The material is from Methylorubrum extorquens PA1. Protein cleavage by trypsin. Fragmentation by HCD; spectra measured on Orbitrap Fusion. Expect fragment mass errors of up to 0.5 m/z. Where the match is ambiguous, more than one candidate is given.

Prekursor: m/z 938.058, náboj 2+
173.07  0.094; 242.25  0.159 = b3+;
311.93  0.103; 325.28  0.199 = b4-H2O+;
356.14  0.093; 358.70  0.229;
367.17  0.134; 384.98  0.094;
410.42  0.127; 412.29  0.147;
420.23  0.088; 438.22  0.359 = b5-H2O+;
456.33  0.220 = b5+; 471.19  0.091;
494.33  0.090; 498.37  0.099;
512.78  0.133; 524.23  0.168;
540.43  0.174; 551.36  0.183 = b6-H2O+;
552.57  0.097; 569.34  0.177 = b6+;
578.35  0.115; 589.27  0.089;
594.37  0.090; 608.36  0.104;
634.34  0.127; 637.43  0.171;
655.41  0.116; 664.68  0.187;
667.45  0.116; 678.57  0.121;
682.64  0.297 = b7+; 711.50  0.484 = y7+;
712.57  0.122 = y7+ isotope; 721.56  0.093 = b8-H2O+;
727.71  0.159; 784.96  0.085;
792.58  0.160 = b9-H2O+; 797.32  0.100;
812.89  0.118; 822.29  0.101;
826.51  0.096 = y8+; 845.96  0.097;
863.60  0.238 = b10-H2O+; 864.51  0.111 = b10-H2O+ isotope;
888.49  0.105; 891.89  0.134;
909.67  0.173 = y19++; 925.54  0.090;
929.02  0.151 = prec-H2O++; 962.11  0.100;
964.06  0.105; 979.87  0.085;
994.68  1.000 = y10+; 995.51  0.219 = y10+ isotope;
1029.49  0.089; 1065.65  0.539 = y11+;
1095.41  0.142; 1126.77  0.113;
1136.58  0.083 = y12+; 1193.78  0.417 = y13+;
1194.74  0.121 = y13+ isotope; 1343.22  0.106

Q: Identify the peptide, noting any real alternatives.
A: GLATILLGAAPADPAAAILR, probability 99%

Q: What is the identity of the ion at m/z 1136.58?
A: m/z 1136.58: y12+, the last 12 residues (AAPADPAAAILR), charge 1+.

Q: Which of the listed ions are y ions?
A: y7, y8, y10, y11, y12, y13 and y19.

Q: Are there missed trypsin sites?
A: None.

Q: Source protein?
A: Chemotaxis protein (KEC54_14900, A0AAX3WB34), residues 363 to 382; the same sequence is also encoded elsewhere (other genes: 1).